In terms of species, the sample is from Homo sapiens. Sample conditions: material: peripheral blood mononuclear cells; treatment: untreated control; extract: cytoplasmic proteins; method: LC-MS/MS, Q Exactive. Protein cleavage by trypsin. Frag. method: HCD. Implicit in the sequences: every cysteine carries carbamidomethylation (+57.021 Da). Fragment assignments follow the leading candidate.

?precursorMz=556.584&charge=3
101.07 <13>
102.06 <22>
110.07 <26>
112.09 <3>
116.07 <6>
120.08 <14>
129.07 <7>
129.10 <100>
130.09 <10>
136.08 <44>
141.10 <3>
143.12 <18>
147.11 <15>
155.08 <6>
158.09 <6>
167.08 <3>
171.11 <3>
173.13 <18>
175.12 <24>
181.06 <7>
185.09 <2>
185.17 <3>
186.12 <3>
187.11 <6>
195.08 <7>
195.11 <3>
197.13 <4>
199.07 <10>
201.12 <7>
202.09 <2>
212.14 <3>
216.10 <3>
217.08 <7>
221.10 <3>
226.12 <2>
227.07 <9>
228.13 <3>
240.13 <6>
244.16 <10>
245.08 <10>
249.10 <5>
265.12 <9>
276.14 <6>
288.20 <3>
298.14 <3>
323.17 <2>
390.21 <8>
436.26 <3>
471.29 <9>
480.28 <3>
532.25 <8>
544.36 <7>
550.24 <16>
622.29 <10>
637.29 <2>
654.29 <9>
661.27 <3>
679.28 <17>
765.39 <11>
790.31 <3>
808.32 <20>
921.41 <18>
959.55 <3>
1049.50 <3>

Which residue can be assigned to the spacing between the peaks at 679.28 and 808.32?
The peaks are 129.04 apart, matching glutamate (E) with residue mass 129.04.

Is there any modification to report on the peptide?
Yes. To be listed: oxidation on M5.

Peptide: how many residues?
13 residues long.

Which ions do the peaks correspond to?
- 175.12: y1 +R
- 390.21: y3 +SQ
- 550.24: y4 +C
- 679.28: y5 +E
- 808.32: y6 +E
- 921.41: y7 +L
- 1049.50: y8 +K
- 245.08: b2 +ED
- 158.09: y1-NH3
- 661.27: y5-H2O
- 790.31: y6-H2O
- 654.29: y10-NH3++
- 227.07: b2-H2O
- 102.06: a1
- 217.08: a2
- 101.07: immonium Q
- 112.09: immonium R-NH3

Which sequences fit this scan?
EDVQM[Oxidation]KLEECSQR [firm]

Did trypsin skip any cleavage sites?
1 missed: after K6.

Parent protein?
Proto-oncogene vav (VAV1, P15498), residues 302 to 314.

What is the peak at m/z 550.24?
m/z 550.24: y4, the last 4 residues (CSQR), charge 1+.

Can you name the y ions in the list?
y1, y3, y4, y5, y6, y7 and y8.